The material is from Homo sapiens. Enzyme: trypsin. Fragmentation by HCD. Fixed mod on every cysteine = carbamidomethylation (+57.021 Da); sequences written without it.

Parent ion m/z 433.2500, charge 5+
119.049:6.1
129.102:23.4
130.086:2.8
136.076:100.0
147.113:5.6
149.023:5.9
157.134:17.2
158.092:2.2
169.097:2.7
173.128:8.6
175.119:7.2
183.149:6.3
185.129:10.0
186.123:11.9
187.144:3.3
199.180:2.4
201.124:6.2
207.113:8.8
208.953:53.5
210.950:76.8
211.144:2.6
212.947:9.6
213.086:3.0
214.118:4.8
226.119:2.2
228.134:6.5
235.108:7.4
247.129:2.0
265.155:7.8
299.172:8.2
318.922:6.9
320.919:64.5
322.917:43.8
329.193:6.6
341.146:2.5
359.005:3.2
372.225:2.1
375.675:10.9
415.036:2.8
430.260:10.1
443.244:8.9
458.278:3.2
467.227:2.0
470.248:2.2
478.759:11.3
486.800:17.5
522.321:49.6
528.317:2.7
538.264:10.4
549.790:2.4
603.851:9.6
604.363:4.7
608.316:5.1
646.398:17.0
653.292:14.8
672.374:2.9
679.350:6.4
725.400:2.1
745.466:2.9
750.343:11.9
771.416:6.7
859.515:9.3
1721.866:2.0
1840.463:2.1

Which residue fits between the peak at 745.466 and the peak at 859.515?
The observed gap, 114.049, agrees with the residue mass of asparagine (N), 114.043.

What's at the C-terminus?
That is lysine (K).

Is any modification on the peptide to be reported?
No reportable modification.

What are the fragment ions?
y1 +K at 147.113, y5 at 646.398, y6 +V at 745.466, y7 +N at 859.515, y7++ at 430.260, y8++ +I at 486.800, y9++ +A at 522.321, y10++ +Y at 603.851, b2 +GK at 186.123, b5 +KVD at 528.317, b7 +GS at 672.374, b9++ +VN at 443.244, b10++ +A at 478.759, y1-H2O at 129.102, y1-NH3 at 130.086, b2-NH3 at 169.097, b10-NH3++ at 470.248, AIN internal at 299.172, imm(Y) at 136.076

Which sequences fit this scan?
#1 GKKVDGSVNAYAINVSQKRK, probability 90%